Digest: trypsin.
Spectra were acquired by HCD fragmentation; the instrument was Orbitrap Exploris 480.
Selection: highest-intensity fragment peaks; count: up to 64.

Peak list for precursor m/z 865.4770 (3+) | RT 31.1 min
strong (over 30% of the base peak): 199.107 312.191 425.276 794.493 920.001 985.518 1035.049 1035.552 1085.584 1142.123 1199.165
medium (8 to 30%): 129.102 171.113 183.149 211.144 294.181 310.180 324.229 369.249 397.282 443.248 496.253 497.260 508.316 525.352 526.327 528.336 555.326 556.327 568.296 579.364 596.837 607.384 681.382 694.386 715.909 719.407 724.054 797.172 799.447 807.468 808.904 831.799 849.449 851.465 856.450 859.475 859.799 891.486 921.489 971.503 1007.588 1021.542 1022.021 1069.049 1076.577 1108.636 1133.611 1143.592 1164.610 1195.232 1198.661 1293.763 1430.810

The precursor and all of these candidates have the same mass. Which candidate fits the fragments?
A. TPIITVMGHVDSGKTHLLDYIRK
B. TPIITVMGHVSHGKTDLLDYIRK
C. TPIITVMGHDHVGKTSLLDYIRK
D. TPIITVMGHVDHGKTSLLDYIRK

Answer: D (TPIITVMGHVDHGKTSLLDYIRK).

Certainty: 0.99
Peak labels:
  129.102 y1-H2O
  171.113 a2
  183.149 int PI-CO
  199.107 b2
  211.144 int PI
  294.181 b3-H2O
  312.191 b3
  324.229 int PII
  397.282 a4
  425.276 b4
  508.316 b5-H2O
  526.327 b5
  579.364 y4
  607.384 b6-H2O
  694.386 y5
  715.909 y12 2+
  799.447 y21 3+
  807.468 y6
  859.475 prec-H2O 3+
  859.799 prec-NH3 3+
  891.486 y15 2+
  920.001 y16 2+
  985.518 y17 2+
  1007.588 y8
  1035.049 y18 2+
  1035.552 y18 2+ iso1
  1076.577 y19-H2O 2+
  1085.584 y19 2+
  1108.636 y9
  1133.611 y20-NH3 2+
  1142.123 y20 2+
  1164.610 b11
  1198.661 y21 2+
  1199.165 y21 2+ iso1
  1293.763 y11
  1430.810 y12